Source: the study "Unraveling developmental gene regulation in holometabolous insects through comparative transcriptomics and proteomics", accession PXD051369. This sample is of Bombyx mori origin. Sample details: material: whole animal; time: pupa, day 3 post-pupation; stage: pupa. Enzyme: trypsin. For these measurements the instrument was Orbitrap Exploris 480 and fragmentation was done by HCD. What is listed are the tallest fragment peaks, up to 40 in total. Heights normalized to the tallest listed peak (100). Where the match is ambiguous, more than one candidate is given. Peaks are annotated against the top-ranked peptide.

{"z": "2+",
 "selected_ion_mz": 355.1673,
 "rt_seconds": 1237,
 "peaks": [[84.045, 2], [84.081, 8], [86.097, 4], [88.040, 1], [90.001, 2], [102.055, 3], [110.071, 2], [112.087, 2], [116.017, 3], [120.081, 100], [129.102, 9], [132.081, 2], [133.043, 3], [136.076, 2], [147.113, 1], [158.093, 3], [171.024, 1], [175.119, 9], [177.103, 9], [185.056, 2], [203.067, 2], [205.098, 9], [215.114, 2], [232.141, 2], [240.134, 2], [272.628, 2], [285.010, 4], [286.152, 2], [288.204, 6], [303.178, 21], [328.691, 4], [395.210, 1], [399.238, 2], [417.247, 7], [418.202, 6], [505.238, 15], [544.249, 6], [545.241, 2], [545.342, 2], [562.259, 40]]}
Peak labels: y1 = 175.119, y2 = 232.141, y3 = 303.178, y4 = 418.202, y5 = 505.238, y6 = 562.259, b2 = 205.098, y1-NH3 = 158.093, y2-NH3 = 215.114, y3-NH3 = 286.152, y6-H2O = 544.249, y6-H2O^2 = 272.628, a2 = 177.103, internal-SD-H2O = 185.056, internal-SD = 203.067, imm D = 88.040, imm R-NH3 = 112.087, imm F = 120.081
Assignment: FGSDAGR
Chance of being right: 0.99
Modifications: none; Molecular formula: C29H44N10O11; Monoisotopic mass: 708.3191 Da; Error: +1.3 ppm; Share of listed intensity explained: 77%